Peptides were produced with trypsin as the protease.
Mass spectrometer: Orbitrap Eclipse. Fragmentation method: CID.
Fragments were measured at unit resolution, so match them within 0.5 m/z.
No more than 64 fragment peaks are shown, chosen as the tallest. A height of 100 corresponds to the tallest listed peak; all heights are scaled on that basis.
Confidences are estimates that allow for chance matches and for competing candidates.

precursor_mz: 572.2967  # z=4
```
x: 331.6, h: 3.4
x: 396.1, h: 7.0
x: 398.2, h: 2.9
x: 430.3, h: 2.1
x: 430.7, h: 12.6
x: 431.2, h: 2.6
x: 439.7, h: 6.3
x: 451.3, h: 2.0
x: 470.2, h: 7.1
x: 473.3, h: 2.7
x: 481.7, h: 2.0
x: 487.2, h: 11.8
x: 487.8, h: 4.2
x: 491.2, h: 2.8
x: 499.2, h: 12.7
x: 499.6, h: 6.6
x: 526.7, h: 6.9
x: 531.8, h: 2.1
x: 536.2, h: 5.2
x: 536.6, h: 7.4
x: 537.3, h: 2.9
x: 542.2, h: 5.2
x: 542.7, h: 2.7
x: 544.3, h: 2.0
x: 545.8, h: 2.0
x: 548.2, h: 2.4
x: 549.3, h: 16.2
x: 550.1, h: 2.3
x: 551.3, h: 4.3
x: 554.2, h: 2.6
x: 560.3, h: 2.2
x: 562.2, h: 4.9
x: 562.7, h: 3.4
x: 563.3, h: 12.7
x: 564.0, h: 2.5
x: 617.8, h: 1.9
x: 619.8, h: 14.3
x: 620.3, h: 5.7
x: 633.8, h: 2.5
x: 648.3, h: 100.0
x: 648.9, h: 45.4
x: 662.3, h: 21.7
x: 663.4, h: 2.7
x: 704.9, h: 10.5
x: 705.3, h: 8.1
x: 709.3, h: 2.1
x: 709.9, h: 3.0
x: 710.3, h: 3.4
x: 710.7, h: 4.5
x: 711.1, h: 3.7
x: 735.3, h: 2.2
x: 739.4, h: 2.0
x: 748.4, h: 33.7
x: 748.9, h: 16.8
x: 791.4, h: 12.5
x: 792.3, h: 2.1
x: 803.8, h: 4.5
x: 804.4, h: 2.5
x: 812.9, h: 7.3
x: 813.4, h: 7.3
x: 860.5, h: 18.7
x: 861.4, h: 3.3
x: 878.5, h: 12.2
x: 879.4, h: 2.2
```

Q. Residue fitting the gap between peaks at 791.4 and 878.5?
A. The spacing comes out at 87.1. That corresponds to serine (S), residue mass 87.0.

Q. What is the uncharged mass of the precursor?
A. Neutral mass = 4 × (m/z − 1.00728) = 2285.158 Da.

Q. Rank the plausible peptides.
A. [TMTpro]-DELESLGDAAADRDHVLR, 0.99

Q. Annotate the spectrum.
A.
b2: 549.3
y11(2+): 619.8
y12(2+): 648.3
b3: 662.3
b3+i: 663.4
y13(2+): 705.3
y14(2+): 748.4
b4: 791.4
b4+i: 792.3
b5-H2O or y16-H2O(2+): 860.5
b5: 878.5
b5+i: 879.4

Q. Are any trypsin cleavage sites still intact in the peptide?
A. 1, located after R13.

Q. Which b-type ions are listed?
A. b2, b3, b4 and b5.

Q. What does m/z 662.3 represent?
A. That peak, m/z 662.3, is b3: the first 3 residues (DEL), charge 1+.

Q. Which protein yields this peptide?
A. DNA double-strand break repair Rad50 ATPase (KY5_6483, A0A291QIF9), residues 494 to 511.